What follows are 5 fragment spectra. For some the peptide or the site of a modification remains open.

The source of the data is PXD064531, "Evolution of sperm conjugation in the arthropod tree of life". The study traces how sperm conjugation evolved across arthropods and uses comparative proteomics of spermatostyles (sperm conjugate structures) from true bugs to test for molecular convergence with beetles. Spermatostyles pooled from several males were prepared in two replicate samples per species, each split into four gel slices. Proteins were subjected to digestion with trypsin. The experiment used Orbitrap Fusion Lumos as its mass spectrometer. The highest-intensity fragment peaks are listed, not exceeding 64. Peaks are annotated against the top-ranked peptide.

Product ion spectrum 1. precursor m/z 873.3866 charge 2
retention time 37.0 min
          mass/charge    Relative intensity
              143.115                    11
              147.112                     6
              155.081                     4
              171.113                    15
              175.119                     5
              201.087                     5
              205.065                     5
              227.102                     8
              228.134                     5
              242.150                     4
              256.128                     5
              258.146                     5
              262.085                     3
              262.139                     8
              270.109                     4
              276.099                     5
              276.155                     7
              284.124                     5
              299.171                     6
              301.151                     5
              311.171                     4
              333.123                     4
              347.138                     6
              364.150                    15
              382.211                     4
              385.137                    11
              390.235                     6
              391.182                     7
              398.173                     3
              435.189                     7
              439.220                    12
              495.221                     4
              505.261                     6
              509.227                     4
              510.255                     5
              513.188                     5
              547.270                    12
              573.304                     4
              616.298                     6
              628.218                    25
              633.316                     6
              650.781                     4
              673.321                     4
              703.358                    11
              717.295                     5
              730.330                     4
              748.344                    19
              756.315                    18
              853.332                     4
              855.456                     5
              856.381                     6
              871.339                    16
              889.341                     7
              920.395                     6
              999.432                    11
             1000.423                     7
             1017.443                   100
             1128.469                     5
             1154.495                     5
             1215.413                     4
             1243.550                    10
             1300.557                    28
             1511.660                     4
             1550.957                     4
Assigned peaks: y1 +K = 147.112, y2 +D = 262.139, y3 +K = 390.235, y4 +D = 505.261, y5 +Q = 633.316, y6 +D = 748.344, y8 +GD = 920.395, y9 +P = 1017.443, y9(2+) = 509.227, y11 +PE = 1243.550, y12 +G = 1300.557, y12(2+) = 650.781, b2 +AV = 171.113, b3 +A = 242.150, b4 +G = 299.171, y5-NH3 = 616.298, y6-H2O = 730.330, y9-H2O = 999.432, y9-NH3 = 1000.423, y10-H2O = 1128.469, y15-CH4SO = 1511.660, int. GP = 155.081, int. GM[Oxidation] = 205.065, int. PE = 227.102, int. VAG = 228.134, int. GM[Oxidation]G = 262.085, int. PGD = 270.109, int. AGM[Oxidation] = 276.099, int. GPE = 284.124, int. AGM[Oxidation]G = 333.123, int. PGDD = 385.137, int. PGDDQD = 628.218
Assignment: AVAGM[Oxidation]GPEPGDDQDKDK - confident, 99%

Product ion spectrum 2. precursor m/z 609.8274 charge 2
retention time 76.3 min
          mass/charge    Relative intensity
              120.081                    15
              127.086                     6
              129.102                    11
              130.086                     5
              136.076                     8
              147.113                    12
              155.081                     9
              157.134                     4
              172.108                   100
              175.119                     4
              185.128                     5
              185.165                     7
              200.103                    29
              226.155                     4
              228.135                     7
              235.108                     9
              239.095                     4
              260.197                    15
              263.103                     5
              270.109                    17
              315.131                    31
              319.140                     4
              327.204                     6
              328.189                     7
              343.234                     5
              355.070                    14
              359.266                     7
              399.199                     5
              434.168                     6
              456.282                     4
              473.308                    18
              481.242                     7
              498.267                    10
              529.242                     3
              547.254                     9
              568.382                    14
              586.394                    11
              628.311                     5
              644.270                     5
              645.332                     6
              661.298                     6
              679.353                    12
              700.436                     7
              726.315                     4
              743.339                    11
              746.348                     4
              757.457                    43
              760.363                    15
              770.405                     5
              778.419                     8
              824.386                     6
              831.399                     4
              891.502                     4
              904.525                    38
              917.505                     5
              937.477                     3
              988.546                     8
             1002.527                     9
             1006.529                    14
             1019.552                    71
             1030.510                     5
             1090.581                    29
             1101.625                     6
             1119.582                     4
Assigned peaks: y1 +K = 147.113, y2 +L = 260.197, y3 +V = 359.266, y4 +N = 473.308, y5 +L = 586.394, y6 +N = 700.436, y7 +G = 757.457, y8 +F = 904.525, y9 +D = 1019.552, y10 +A = 1090.581, b2 +[Carbamidomethyl]-AA = 200.103, b3 +D = 315.131, b7 = 746.348, y1-H2O = 129.102, y1-NH3 = 130.086, y4-NH3 = 456.282, y9-NH3 = 1002.527, a2 = 172.108, int. NL = 228.135, int. DF-CO = 235.108, int. DF = 263.103, int. FGN = 319.140, int. LNV = 327.204, int. GNLN = 399.199, int. DFGN = 434.168, imm F = 120.081
Assignment: [Carbamidomethyl]-AADFGNLNVLK - likely, 80%

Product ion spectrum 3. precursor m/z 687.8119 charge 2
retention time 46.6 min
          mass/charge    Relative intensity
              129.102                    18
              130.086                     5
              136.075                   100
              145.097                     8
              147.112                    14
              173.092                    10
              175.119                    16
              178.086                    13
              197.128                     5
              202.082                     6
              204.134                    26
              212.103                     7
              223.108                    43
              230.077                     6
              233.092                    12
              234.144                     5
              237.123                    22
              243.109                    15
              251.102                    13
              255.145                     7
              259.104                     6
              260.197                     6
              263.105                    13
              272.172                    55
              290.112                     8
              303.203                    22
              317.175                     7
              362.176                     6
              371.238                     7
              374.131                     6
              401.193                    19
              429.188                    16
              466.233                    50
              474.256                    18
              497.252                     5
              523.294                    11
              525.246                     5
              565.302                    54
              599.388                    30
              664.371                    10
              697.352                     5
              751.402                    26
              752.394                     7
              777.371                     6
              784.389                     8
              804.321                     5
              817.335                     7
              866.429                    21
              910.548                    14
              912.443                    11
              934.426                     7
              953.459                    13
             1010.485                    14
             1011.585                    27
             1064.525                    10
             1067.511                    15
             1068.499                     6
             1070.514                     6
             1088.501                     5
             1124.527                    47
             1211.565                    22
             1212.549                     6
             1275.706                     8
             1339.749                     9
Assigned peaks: y1 +K = 147.112, y2 +G = 204.134, y3 +V = 303.203, y4 +M[Dioxidation] = 466.233, y5 +V = 565.302, y6 +V = 664.371, y7 +S = 751.402, y8 +D = 866.429, y9 +S = 953.459, y10 +G = 1010.485, y11 +G = 1067.511, y12 +G = 1124.527, y13 +S = 1211.565, b2 +YS = 251.102, y1-H2O = 129.102, y1-NH3 = 130.086, y11-H2O(2+) = 525.246, b2-H2O = 233.092, b3-H2O = 290.112, a2 = 223.108, int. SGG = 202.082, int. SGGG = 259.104, int. VM[Dioxidation] = 263.105, int. VVM[Dioxidation] = 362.176, imm Y = 136.075
Assignment: YSGGGSDSVVM[Dioxidation]VGK - probable, 90%

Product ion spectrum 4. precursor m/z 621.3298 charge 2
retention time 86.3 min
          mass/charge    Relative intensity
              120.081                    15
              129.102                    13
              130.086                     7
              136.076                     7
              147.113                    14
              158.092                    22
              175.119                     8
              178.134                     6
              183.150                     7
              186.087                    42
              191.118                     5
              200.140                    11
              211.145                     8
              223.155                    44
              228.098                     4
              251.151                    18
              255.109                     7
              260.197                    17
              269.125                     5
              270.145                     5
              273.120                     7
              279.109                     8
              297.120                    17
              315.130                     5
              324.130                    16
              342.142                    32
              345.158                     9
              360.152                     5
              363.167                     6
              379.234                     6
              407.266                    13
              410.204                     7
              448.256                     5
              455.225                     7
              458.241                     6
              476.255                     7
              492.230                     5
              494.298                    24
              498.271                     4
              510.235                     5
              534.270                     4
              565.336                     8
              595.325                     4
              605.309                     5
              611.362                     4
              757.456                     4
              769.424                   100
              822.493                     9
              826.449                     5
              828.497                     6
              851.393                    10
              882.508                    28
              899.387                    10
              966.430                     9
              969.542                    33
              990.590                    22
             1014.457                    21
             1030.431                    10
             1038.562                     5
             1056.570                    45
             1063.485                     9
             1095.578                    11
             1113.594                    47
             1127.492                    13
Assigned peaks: y1 +K = 147.113, y2 +L = 260.197, y3 +F = 407.266, y4 +S = 494.298, y5 +A = 565.336, y7 +FG = 769.424, y8 +L = 882.508, y9 +S = 969.542, y10 +S = 1056.570, y11 +G = 1113.594, b2 +[Carbamidomethyl]-AG = 186.087, b3 +S = 273.120, b4 +S = 360.152, y1-H2O = 129.102, y1-NH3 = 130.086, y10-H2O = 1038.562, y11-H2O = 1095.578, b3-H2O = 255.109, b4-H2O = 342.142, b5-H2O = 455.225, a2 = 158.092, int. FGAS = 363.167, imm F = 120.081
Assignment: [Carbamidomethyl]-AGSSLFGASFLK - probable, 85%

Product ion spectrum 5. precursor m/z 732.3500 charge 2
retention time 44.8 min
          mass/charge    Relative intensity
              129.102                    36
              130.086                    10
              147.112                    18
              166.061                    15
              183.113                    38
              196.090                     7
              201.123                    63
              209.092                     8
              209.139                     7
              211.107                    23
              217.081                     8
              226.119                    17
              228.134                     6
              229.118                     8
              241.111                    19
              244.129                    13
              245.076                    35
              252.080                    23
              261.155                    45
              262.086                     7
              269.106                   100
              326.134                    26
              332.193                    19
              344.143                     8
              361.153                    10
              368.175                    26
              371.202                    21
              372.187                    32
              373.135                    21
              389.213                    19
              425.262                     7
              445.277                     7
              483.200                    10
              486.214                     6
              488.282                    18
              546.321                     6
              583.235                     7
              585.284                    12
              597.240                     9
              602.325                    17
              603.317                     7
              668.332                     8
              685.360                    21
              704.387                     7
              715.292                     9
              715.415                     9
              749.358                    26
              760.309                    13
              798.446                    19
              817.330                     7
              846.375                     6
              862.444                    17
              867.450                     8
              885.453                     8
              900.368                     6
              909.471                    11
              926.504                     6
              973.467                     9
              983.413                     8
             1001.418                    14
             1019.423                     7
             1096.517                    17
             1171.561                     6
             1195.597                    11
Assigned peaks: y1 +K = 147.112, y2 +N = 261.155, y3 +A = 332.193, y4 +I = 445.277, y5 +T = 546.321, y7 +GT = 704.387, y8 +Y = 867.450, y10 +DN = 1096.517, y11 +V = 1195.597, b2 +MH = 269.106, b3 +V = 368.175, b4 +D = 483.200, b5 +N = 597.240, b6 +Y = 760.309, b7 +G = 817.330, b9 +TT = 1019.423, y1-H2O = 129.102, y1-NH3 = 130.086, y2-NH3 = 244.129, b8-H2O = 900.368, b9-H2O = 1001.418, a2 = 241.111
Assignment: MHVDNYGTTIANK - confident, 99%